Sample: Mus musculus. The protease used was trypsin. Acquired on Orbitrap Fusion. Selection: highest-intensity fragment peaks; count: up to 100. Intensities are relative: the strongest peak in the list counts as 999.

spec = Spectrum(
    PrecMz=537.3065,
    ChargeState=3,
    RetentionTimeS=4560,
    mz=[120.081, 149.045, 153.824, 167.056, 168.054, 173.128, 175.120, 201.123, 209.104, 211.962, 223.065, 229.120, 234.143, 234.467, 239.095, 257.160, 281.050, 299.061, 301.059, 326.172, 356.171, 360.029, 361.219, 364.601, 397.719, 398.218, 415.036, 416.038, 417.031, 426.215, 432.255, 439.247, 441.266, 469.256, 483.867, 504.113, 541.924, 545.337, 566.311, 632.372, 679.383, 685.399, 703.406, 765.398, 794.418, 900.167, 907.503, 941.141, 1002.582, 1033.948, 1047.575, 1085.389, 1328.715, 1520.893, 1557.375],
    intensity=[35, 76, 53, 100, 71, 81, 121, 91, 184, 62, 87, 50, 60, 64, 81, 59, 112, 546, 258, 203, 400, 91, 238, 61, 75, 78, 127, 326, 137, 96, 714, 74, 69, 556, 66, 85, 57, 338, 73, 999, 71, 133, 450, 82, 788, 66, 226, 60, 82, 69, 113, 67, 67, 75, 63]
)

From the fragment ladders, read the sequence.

Precursor m/z 537.3065, charge 3+, neutral mass 1608.898 Da.

y ladder, starting at 19.018 for water plus a proton, read from the C-terminus:
y1 175.120: +156.102 = R
y ion 361.219: +186.099 = maybe W, or S + V; order not shown
y ion 432.255: +71.036 = A
y ion 545.337: +113.082 = L/I
y ion 632.372: +87.035 = S
y ion 703.406: +71.034 = A
Remaining mass between the last y ion and MH+: 906.50 = an unresolved gap

With a proton (1.007) as the starting point, the b ladder from the N-terminus reads:
b2 209.104: +208.097 = maybe A + H; order not shown
b3 356.171: +147.067 = F
b4 469.256: +113.085 = L/I
b5 566.311: +97.055 = P
b6 679.383: +113.072 = L/I
b7 794.418: +115.035 = D
b8 907.503: +113.085 = L/I

Together the steps give [208.097 Da]FLPLDLASLA[186.099 Da]R, with each open stretch written as its mass. Leu and Ile weigh the same, so both are written L.

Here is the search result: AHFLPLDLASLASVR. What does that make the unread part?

208.097 = AH (calculated 208.096)
186.099 = SV (calculated 186.100)
Its calculated mass is 1608.899 Da, and the precursor gives 1608.898.

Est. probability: 99%
Fragment ions:
120.081	Imm-F
173.128	internal SL-CO
175.120	y1
201.123	internal SL
209.104	b2
257.160	y2-NH3
326.172	internal PLD
356.171	b3
361.219	y3
397.719	b7++
398.218	internal HFL
432.255	y4
469.256	b4
545.337	y5
566.311	b5
632.372	y6
679.383	b6
685.399	y7-H2O
703.406	y7
794.418	b7
907.503	b8
1047.575	b10-H2O